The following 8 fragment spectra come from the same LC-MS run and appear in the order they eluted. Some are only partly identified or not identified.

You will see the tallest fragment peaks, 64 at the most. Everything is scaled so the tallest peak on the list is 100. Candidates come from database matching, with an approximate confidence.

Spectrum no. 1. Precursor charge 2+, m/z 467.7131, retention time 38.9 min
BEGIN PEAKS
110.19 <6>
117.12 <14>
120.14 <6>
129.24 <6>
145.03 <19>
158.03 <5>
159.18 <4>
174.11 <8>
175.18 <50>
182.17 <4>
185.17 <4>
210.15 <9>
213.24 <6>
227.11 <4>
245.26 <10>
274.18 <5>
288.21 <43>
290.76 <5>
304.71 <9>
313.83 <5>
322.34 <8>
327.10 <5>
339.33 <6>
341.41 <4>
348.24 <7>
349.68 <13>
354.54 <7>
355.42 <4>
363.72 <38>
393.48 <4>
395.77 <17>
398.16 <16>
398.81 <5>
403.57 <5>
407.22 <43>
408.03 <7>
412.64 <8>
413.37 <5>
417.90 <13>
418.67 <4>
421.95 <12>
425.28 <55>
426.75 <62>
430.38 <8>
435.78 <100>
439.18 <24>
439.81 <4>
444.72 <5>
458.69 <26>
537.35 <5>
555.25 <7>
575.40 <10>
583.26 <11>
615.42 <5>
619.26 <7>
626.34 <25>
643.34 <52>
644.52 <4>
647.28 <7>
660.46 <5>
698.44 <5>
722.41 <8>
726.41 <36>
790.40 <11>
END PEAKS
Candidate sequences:
#1 GSM[Oxidation]W[Dioxidation]HIR (0.90)
Peak annotations:
BEGIN PEAKS
110.19 <6> immonium H
117.12 <14> a2
120.14 <6> ?
129.24 <6> ?
145.03 <19> b2
158.03 <5> ?
159.18 <4> ?
174.11 <8> ?
175.18 <50> y1
182.17 <4> ?
185.17 <4> ?
210.15 <9> ?
213.24 <6> ?
227.11 <4> ?
245.26 <10> ?
274.18 <5> b3-H2O
288.21 <43> y2
290.76 <5> ?
304.71 <9> ?
313.83 <5> ?
322.34 <8> ?
327.10 <5> ?
339.33 <6> ?
341.41 <4> ?
348.24 <7> ?
349.68 <13> ?
354.54 <7> ?
355.42 <4> ?
363.72 <38> ?
393.48 <4> ?
395.77 <17> y5++
398.16 <16> ?
398.81 <5> ?
403.57 <5> ?
407.22 <43> y3-H2O
408.03 <7> y3-H2O isotope
412.64 <8> ?
413.37 <5> ?
417.90 <13> ?
418.67 <4> ?
421.95 <12> ?
425.28 <55> y3
426.75 <62> ?
430.38 <8> ?
435.78 <100> ?
439.18 <24> y6++
439.81 <4> ?
444.72 <5> ?
458.69 <26> precursor-H2O++
537.35 <5> ?
555.25 <7> ?
575.40 <10> ?
583.26 <11> ?
615.42 <5> ?
619.26 <7> a5
626.34 <25> y4-NH3
643.34 <52> y4
644.52 <4> y4 isotope
647.28 <7> b5
660.46 <5> ?
698.44 <5> ?
722.41 <8> ?
726.41 <36> ?
790.40 <11> y5
END PEAKS

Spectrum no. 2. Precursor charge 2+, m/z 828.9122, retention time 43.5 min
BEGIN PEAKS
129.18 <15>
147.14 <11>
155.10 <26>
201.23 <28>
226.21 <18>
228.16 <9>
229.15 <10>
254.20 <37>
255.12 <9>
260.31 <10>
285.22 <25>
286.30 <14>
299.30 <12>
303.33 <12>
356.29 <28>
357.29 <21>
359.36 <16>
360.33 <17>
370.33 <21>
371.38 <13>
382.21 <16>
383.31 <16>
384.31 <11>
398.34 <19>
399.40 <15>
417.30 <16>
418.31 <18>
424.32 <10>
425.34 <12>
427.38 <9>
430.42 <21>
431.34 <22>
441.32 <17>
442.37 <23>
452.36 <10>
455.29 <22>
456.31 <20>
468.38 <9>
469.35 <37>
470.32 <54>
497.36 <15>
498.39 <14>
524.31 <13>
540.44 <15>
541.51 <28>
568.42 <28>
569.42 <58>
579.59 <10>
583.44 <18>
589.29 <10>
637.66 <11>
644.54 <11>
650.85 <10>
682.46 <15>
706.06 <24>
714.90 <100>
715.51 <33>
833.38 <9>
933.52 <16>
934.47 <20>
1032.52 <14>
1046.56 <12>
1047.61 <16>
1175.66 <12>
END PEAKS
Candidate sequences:
#1 EVPGVQLTN[Deamidated]EGDNRK (0.50)
#2 EVPGVQLTNEGDN[Deamidated]RK (0.45)
Peak annotations under the best match:
BEGIN PEAKS
129.18 <15> y1-H2O
147.14 <11> y1
155.10 <26> ?
201.23 <28> a2
226.21 <18> ?
228.16 <9> ?
229.15 <10> b2
254.20 <37> ?
255.12 <9> ?
260.31 <10> ?
285.22 <25> y2-H2O
286.30 <14> ?
299.30 <12> ?
303.33 <12> y2
356.29 <28> ?
357.29 <21> ?
359.36 <16> ?
360.33 <17> ?
370.33 <21> ?
371.38 <13> ?
382.21 <16> ?
383.31 <16> ?
384.31 <11> ?
398.34 <19> ?
399.40 <15> ?
417.30 <16> y3
418.31 <18> ?
424.32 <10> ?
425.34 <12> ?
427.38 <9> ?
430.42 <21> ?
431.34 <22> ?
441.32 <17> ?
442.37 <23> ?
452.36 <10> ?
455.29 <22> ?
456.31 <20> ?
468.38 <9> ?
469.35 <37> ?
470.32 <54> ?
497.36 <15> ?
498.39 <14> ?
524.31 <13> y9++
540.44 <15> ?
541.51 <28> ?
568.42 <28> ?
569.42 <58> ?
579.59 <10> ?
583.44 <18> ?
589.29 <10> y5
637.66 <11> ?
644.54 <11> ?
650.85 <10> ?
682.46 <15> ?
706.06 <24> ?
714.90 <100> y13++
715.51 <33> ?
833.38 <9> y7
933.52 <16> ?
934.47 <20> y8
1032.52 <14> ?
1046.56 <12> ?
1047.61 <16> y9
1175.66 <12> y10
END PEAKS

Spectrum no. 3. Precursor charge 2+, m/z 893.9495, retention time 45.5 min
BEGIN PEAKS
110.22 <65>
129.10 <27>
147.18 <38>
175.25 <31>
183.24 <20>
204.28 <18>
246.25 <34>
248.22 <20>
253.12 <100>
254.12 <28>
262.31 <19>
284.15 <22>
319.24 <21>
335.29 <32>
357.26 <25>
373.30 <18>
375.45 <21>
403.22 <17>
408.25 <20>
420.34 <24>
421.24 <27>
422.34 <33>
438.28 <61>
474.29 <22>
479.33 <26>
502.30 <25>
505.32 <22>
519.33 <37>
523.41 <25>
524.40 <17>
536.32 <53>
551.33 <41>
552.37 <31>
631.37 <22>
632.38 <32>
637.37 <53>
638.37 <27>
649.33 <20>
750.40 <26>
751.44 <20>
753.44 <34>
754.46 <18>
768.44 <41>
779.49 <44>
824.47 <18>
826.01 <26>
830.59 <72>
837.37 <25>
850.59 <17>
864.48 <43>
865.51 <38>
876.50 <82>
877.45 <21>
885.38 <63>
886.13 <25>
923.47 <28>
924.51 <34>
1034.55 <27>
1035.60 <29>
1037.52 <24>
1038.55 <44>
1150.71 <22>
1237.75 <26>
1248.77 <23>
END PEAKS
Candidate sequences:
#1 HDK[Carbamidomethyl]LSDAVNLTGGSSTK (0.75)
Peak annotations:
BEGIN PEAKS
110.22 <65> ?
129.10 <27> y1-H2O
147.18 <38> y1
175.25 <31> ?
183.24 <20> ?
204.28 <18> ?
246.25 <34> ?
248.22 <20> y2
253.12 <100> b2
254.12 <28> ?
262.31 <19> ?
284.15 <22> ?
319.24 <21> ?
335.29 <32> y3
357.26 <25> ?
373.30 <18> ?
375.45 <21> ?
403.22 <17> ?
408.25 <20> ?
420.34 <24> b3-H2O
421.24 <27> b3-NH3
422.34 <33> y4
438.28 <61> b3
474.29 <22> ?
479.33 <26> y5
502.30 <25> ?
505.32 <22> ?
519.33 <37> b9++ or y6-NH3
523.41 <25> a4
524.40 <17> ?
536.32 <53> y6
551.33 <41> b4
552.37 <31> ?
631.37 <22> ?
632.38 <32> ?
637.37 <53> y7
638.37 <27> b5
649.33 <20> ?
750.40 <26> y8
751.44 <20> ?
753.44 <34> b6
754.46 <18> b6 isotope
768.44 <41> ?
779.49 <44> ?
824.47 <18> b7
826.01 <26> ?
830.59 <72> ?
837.37 <25> ?
850.59 <17> ?
864.48 <43> y9
865.51 <38> ?
876.50 <82> ?
877.45 <21> ?
885.38 <63> precursor-H2O++
886.13 <25> ?
923.47 <28> b8
924.51 <34> ?
1034.55 <27> y11
1035.60 <29> ?
1037.52 <24> b9
1038.55 <44> ?
1150.71 <22> b10
1237.75 <26> ?
1248.77 <23> ?
END PEAKS

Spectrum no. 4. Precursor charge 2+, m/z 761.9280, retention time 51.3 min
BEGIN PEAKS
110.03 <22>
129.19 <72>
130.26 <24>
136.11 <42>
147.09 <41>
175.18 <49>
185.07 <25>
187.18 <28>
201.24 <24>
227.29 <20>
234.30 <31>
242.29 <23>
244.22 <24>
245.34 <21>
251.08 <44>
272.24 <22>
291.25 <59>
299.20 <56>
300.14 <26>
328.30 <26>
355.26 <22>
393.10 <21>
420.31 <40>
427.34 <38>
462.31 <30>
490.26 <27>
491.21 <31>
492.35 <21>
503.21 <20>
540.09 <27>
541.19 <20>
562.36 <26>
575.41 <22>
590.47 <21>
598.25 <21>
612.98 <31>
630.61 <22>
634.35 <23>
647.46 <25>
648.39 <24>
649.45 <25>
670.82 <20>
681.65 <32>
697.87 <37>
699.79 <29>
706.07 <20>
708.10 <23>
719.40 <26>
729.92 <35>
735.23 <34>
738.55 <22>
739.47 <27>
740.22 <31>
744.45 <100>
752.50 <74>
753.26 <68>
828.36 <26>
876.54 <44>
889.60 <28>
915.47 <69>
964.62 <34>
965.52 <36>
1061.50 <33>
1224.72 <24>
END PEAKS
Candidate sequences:
#1 KGIYK[Carbamidomethyl]LETIEGSK (0.35)
#2 KGIYK[Carbamidomethyl]LETLEGSK (0.35)
Peak annotations under the best match:
BEGIN PEAKS
110.03 <22> ?
129.19 <72> y1-H2O
130.26 <24> ?
136.11 <42> immonium Y
147.09 <41> y1
175.18 <49> ?
185.07 <25> ?
187.18 <28> ?
201.24 <24> ?
227.29 <20> ?
234.30 <31> y2
242.29 <23> ?
244.22 <24> ?
245.34 <21> ?
251.08 <44> ?
272.24 <22> ?
291.25 <59> y3
299.20 <56> b3
300.14 <26> ?
328.30 <26> ?
355.26 <22> ?
393.10 <21> ?
420.31 <40> y4
427.34 <38> ?
462.31 <30> b4
490.26 <27> ?
491.21 <31> ?
492.35 <21> ?
503.21 <20> ?
540.09 <27> ?
541.19 <20> ?
562.36 <26> ?
575.41 <22> ?
590.47 <21> ?
598.25 <21> ?
612.98 <31> y10++
630.61 <22> b5-NH3
634.35 <23> y6
647.46 <25> b5
648.39 <24> ?
649.45 <25> ?
670.82 <20> ?
681.65 <32> ?
697.87 <37> y12++
699.79 <29> ?
706.07 <20> ?
708.10 <23> ?
719.40 <26> ?
729.92 <35> ?
735.23 <34> ?
738.55 <22> ?
739.47 <27> ?
740.22 <31> ?
744.45 <100> ?
752.50 <74> ?
753.26 <68> ?
828.36 <26> ?
876.54 <44> y8
889.60 <28> b7
915.47 <69> ?
964.62 <34> ?
965.52 <36> ?
1061.50 <33> y9
1224.72 <24> y10
END PEAKS

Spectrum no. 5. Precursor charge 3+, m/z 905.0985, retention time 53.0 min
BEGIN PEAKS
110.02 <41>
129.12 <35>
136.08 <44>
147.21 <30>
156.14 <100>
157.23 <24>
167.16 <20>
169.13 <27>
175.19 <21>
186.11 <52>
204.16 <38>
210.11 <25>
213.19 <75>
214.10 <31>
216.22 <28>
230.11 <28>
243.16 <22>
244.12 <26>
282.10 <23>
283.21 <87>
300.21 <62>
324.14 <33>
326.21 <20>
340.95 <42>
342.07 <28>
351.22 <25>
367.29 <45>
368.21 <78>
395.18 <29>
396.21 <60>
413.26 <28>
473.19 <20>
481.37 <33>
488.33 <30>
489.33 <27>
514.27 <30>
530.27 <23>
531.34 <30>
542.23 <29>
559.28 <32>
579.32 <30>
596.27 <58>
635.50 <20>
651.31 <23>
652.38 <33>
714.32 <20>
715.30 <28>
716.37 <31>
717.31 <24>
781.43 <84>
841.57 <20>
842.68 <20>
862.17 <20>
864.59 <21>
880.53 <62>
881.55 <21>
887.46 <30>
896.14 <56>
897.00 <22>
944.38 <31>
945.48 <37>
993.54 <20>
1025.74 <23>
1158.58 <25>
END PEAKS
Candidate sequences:
#1 QGNLYAGDTQNTNTNQLVK[Carbamidomethyl]DNYGK (0.75)
Peak annotations:
BEGIN PEAKS
110.02 <41> ?
129.12 <35> y1-H2O
136.08 <44> immonium Y
147.21 <30> y1
156.14 <100> ?
157.23 <24> ?
167.16 <20> ?
169.13 <27> b2-NH3
175.19 <21> ?
186.11 <52> b2
204.16 <38> y2
210.11 <25> ?
213.19 <75> ?
214.10 <31> ?
216.22 <28> ?
230.11 <28> ?
243.16 <22> ?
244.12 <26> ?
282.10 <23> b3-H2O
283.21 <87> b3-NH3
300.21 <62> b3
324.14 <33> ?
326.21 <20> ?
340.95 <42> ?
342.07 <28> ?
351.22 <25> ?
367.29 <45> y3
368.21 <78> ?
395.18 <29> b4-H2O
396.21 <60> b4-NH3
413.26 <28> b4
473.19 <20> ?
481.37 <33> y4
488.33 <30> ?
489.33 <27> ?
514.27 <30> ?
530.27 <23> ?
531.34 <30> ?
542.23 <29> ?
559.28 <32> b5-NH3
579.32 <30> y5-NH3
596.27 <58> y5
635.50 <20> ?
651.31 <23> ?
652.38 <33> ?
714.32 <20> ?
715.30 <28> ?
716.37 <31> ?
717.31 <24> ?
781.43 <84> y6
841.57 <20> ?
842.68 <20> ?
862.17 <20> ?
864.59 <21> ?
880.53 <62> y7
881.55 <21> y7 isotope
887.46 <30> ?
896.14 <56> ?
897.00 <22> ?
944.38 <31> ?
945.48 <37> ?
993.54 <20> y8
1025.74 <23> ?
1158.58 <25> ?
END PEAKS

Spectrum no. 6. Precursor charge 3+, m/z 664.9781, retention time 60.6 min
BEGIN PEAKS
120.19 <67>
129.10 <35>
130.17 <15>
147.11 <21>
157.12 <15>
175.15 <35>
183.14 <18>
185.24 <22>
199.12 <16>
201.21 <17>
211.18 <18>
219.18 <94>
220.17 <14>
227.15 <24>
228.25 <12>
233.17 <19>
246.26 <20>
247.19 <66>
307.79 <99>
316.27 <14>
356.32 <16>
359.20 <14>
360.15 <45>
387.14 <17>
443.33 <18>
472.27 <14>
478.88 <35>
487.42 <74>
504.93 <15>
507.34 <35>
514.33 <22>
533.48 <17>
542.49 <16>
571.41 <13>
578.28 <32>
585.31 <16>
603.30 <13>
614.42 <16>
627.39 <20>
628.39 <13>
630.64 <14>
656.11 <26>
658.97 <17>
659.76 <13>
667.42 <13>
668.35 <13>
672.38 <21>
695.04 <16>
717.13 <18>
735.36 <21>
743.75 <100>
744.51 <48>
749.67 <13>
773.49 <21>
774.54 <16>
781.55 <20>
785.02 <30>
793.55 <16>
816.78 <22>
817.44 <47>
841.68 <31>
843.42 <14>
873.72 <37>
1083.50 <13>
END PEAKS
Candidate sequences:
#1 VFIAEDLGC[Carbamidomethyl]HM[Oxidation]DEVNVK at M+1 (0.85)
#2 VFIAEDLGC[Carbamidomethyl]HM[Oxidation]DEVN[Deamidated]VK (0.10)
Peak annotations under the best match:
BEGIN PEAKS
120.19 <67> immonium F
129.10 <35> y1-H2O
130.17 <15> ?
147.11 <21> y1
157.12 <15> ?
175.15 <35> ?
183.14 <18> ?
185.24 <22> ?
199.12 <16> ?
201.21 <17> ?
211.18 <18> ?
219.18 <94> a2
220.17 <14> ?
227.15 <24> ?
228.25 <12> ?
233.17 <19> ?
246.26 <20> y2
247.19 <66> b2
307.79 <99> ?
316.27 <14> ?
356.32 <16> ?
359.20 <14> ?
360.15 <45> y3 or b3
387.14 <17> ?
443.33 <18> ?
472.27 <14> ?
478.88 <35> ?
487.42 <74> ?
504.93 <15> ?
507.34 <35> ?
514.33 <22> ?
533.48 <17> ?
542.49 <16> ?
571.41 <13> ?
578.28 <32> ?
585.31 <16> ?
603.30 <13> ?
614.42 <16> ?
627.39 <20> ?
628.39 <13> ?
630.64 <14> ?
656.11 <26> ?
658.97 <17> ?
659.76 <13> ?
667.42 <13> ?
668.35 <13> ?
672.38 <21> ?
695.04 <16> ?
717.13 <18> y12++
735.36 <21> ?
743.75 <100> ?
744.51 <48> ?
749.67 <13> ?
773.49 <21> ?
774.54 <16> ?
781.55 <20> y13++
785.02 <30> ?
793.55 <16> ?
816.78 <22> y14++ or b14++
817.44 <47> ?
841.68 <31> ?
843.42 <14> ?
873.72 <37> y15++ or b15++
1083.50 <13> ?
END PEAKS

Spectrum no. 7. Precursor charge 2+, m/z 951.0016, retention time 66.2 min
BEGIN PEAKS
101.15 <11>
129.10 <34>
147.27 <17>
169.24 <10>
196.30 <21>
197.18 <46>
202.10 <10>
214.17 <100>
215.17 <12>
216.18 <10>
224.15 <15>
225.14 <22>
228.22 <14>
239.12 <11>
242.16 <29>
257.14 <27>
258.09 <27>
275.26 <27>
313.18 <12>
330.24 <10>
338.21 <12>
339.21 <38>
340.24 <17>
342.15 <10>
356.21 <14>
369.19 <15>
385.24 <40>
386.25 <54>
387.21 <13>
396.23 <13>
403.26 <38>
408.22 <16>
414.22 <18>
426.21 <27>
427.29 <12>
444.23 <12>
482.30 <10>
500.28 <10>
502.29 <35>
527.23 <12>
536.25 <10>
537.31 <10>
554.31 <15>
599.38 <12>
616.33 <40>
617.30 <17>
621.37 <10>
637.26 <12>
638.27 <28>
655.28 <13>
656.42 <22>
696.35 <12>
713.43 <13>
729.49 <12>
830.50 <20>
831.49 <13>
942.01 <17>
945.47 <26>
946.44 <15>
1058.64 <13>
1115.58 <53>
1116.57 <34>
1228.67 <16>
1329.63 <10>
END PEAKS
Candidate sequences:
#1 QIN[Deamidated]SQTLGLDTLNVQQK (0.35)
#2 QINSQ[Deamidated]TLGLDTLNVQQK (0.25)
#3 Q[Deamidated]INSQTLGLDTLNVQQK (0.05)
Peak annotations under the best match:
BEGIN PEAKS
101.15 <11> a1
129.10 <34> y1-H2O
147.27 <17> ?
169.24 <10> ?
196.30 <21> ?
197.18 <46> ?
202.10 <10> ?
214.17 <100> a2
215.17 <12> ?
216.18 <10> ?
224.15 <15> b2-H2O
225.14 <22> b2-NH3
228.22 <14> ?
239.12 <11> ?
242.16 <29> b2
257.14 <27> y2-H2O
258.09 <27> ?
275.26 <27> y2
313.18 <12> ?
330.24 <10> ?
338.21 <12> ?
339.21 <38> b3-H2O
340.24 <17> ?
342.15 <10> ?
356.21 <14> ?
369.19 <15> ?
385.24 <40> y3-H2O
386.25 <54> y3-NH3
387.21 <13> y3-NH3 isotope
396.23 <13> ?
403.26 <38> y3
408.22 <16> ?
414.22 <18> ?
426.21 <27> b4-H2O
427.29 <12> ?
444.23 <12> b4
482.30 <10> ?
500.28 <10> ?
502.29 <35> y4
527.23 <12> ?
536.25 <10> ?
537.31 <10> ?
554.31 <15> b5-H2O
599.38 <12> y5-NH3
616.33 <40> y5
617.30 <17> y5 isotope
621.37 <10> ?
637.26 <12> ?
638.27 <28> ?
655.28 <13> b6-H2O
656.42 <22> b6-NH3 or y12-H2O++
696.35 <12> ?
713.43 <13> ?
729.49 <12> y6
830.50 <20> y7
831.49 <13> y7 isotope
942.01 <17> precursor-H2O++
945.47 <26> y8
946.44 <15> y8 isotope
1058.64 <13> y9
1115.58 <53> y10
1116.57 <34> y10 isotope
1228.67 <16> y11
1329.63 <10> y12
END PEAKS

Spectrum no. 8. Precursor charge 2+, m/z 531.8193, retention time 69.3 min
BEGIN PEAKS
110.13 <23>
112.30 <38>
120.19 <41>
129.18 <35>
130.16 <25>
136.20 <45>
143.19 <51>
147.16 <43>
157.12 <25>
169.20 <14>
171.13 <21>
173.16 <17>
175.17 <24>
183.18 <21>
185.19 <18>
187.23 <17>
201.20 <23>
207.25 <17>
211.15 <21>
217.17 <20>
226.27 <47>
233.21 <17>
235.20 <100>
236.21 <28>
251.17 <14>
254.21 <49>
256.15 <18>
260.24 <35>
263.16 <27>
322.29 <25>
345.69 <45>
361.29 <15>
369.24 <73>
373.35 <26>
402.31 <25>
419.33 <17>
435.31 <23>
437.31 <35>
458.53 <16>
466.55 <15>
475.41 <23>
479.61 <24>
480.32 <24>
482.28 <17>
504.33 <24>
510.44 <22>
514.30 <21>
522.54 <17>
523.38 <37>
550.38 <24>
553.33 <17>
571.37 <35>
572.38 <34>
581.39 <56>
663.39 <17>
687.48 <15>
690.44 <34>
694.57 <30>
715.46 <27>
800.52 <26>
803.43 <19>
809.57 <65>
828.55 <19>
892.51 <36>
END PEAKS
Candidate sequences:
#1 [Delta:H(2)C(2)]-LNDIAHLLK (0.85)
Peak annotations:
BEGIN PEAKS
110.13 <23> immonium H
112.30 <38> a1
120.19 <41> ?
129.18 <35> y1-H2O
130.16 <25> ?
136.20 <45> ?
143.19 <51> ?
147.16 <43> y1
157.12 <25> ?
169.20 <14> ?
171.13 <21> ?
173.16 <17> ?
175.17 <24> ?
183.18 <21> ?
185.19 <18> ?
187.23 <17> ?
201.20 <23> ?
207.25 <17> ?
211.15 <21> ?
217.17 <20> ?
226.27 <47> a2
233.21 <17> ?
235.20 <100> ?
236.21 <28> ?
251.17 <14> ?
254.21 <49> b2
256.15 <18> ?
260.24 <35> y2
263.16 <27> ?
322.29 <25> ?
345.69 <45> ?
361.29 <15> ?
369.24 <73> b3
373.35 <26> y3
402.31 <25> ?
419.33 <17> ?
435.31 <23> ?
437.31 <35> ?
458.53 <16> ?
466.55 <15> ?
475.41 <23> ?
479.61 <24> ?
480.32 <24> ?
482.28 <17> b4
504.33 <24> ?
510.44 <22> y4
514.30 <21> ?
522.54 <17> ?
523.38 <37> ?
550.38 <24> ?
553.33 <17> b5
571.37 <35> ?
572.38 <34> ?
581.39 <56> y5
663.39 <17> ?
687.48 <15> ?
690.44 <34> b6
694.57 <30> y6
715.46 <27> ?
800.52 <26> ?
803.43 <19> b7
809.57 <65> y7
828.55 <19> ?
892.51 <36> ?
END PEAKS

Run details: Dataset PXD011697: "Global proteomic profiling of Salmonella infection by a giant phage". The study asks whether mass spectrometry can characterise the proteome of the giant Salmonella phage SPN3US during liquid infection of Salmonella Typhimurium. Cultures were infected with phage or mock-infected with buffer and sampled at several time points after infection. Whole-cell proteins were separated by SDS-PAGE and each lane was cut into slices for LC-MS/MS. Experimental condition: organism: Salmonella enterica serovar Typhimurium; material: cells; medium: M9CA medium with glucose. Digestion protease: trypsin. The experiment used Orbitrap Fusion Lumos as its mass spectrometer. Expect fragment mass errors of up to 0.5 m/z.